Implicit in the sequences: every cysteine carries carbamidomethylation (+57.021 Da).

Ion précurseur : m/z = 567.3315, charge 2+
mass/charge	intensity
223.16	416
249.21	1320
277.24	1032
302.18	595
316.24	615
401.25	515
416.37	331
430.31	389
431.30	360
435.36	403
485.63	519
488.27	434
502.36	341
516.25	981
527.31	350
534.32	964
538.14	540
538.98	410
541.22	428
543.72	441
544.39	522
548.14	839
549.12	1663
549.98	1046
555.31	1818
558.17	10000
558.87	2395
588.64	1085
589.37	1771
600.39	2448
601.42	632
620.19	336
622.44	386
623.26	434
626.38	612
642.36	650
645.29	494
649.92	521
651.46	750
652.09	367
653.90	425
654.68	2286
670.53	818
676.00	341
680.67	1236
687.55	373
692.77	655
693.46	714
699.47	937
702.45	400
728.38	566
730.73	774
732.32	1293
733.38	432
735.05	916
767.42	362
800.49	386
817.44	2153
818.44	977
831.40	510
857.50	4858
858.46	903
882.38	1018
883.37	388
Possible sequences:
* YLGTVPVTGVK	99%
PTMs: none
Molecular formula: C53H88N12O15
Error: -0.7 ppm
Cleavages seen: 5 of 10
Fragment matches: parent-18^2 at 558.17, y9 at 857.50, y6 at 600.39, a2 at 249.21, b2 at 277.24, b5-18 at 516.25, b5 at 534.32, y7 at 699.47, y9 iso1 at 858.46, y6 iso1 at 601.42, b3-18 at 316.24, b8 at 831.40, b4 at 435.36, a7 at 702.45, y8 at 800.49

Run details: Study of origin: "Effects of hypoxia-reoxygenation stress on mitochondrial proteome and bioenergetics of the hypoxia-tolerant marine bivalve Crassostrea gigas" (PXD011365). The biological material was derived from Magallana gigas. The sample: material: gill mitochondria; extract: phosphoprotein-enriched mitochondrial proteins. Digestion: trypsin. MS2 resolution: low (0.5 m/z tolerance).